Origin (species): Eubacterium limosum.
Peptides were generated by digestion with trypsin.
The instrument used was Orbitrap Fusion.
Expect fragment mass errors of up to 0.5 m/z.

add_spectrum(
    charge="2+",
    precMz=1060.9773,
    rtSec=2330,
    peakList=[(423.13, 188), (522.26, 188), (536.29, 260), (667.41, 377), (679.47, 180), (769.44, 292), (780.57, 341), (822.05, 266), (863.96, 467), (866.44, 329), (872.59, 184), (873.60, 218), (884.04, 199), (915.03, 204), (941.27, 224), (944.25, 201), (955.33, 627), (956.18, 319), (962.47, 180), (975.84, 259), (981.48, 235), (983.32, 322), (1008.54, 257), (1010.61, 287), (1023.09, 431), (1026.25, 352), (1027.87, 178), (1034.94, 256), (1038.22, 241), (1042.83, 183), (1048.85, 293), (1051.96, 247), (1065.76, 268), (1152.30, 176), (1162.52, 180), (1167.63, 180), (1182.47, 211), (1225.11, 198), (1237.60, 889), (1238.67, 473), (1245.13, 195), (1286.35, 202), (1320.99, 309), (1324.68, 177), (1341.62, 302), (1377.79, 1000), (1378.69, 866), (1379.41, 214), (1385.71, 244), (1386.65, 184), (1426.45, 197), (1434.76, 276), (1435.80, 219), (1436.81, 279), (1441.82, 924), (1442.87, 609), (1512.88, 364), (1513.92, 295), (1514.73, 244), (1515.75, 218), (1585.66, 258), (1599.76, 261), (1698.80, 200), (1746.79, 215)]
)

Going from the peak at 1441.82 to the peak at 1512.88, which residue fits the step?
A gap of 71.06 fits alanine (A), residue mass 71.04.

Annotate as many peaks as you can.
522.26: b(5), 536.29: y(4), 667.41: y(5), 780.57: y(6), 866.44: b(9)-H2O, 944.25: y(17)²⁺, 981.48: b(10)-NH3, 1008.54: y(8), 1051.96: prec-H2O²⁺, 1237.60: y(10), 1238.67: y(10) 13C, 1324.68: b(13)-NH3, 1341.62: b(13), 1441.82: y(12), 1442.87: y(12) 13C, 1512.88: y(13), 1513.92: y(13) 13C, 1585.66: b(15), 1599.76: y(14), 1698.80: b(16)

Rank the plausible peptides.
FSGDDSAGFNDLDLMLFEK [0.99]

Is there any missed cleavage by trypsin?
No, none.

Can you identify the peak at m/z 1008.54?
Ion y(8) is the peak at m/z 1008.54: the last 8 residues (LDLMLFEK), charge 1+.

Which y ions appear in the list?
y4, y5, y6, y8, y10, y12, y13, y14 and y17.

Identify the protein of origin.
Anthranilate synthase component 1 (trpE, A0AAC9QWH0), residues 138 to 156.